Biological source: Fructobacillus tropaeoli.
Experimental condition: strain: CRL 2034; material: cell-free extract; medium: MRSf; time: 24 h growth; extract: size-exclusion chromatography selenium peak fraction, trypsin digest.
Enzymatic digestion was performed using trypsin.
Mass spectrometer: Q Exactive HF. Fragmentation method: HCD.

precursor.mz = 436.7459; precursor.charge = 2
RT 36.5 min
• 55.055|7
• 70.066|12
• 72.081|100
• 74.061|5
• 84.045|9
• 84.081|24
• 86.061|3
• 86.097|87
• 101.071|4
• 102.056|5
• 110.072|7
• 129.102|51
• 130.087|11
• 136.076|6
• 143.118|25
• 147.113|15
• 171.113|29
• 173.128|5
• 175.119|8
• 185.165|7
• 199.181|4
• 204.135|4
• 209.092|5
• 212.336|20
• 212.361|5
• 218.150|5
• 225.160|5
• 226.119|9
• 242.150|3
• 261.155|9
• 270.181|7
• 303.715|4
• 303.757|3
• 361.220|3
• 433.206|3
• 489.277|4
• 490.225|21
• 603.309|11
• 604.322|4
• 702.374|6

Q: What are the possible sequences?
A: VAVLGGDGGK (prob. 99%)

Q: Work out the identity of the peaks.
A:
* 72.081 = immonium V
* 84.081 = immonium K-NH3
* 86.097 = immonium L/I
* 129.102 = y1-H2O
* 130.087 = y1-NH3
* 143.118 = a2
* 147.113 = y1
* 171.113 = b2
* 204.135 = y2
* 261.155 = y3
* 270.181 = b3
* 433.206 = y5
* 490.225 = y6
* 603.309 = y7
* 702.374 = y8

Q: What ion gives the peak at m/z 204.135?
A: m/z 204.135 is identified as y2, representing the last 2 residues (GK), charge 1+.

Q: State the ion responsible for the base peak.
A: Assignment for m/z 72.081: immonium V, i.e. the immonium ion of valine.

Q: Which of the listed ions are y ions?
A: y1, y2, y3, y5, y6, y7 and y8.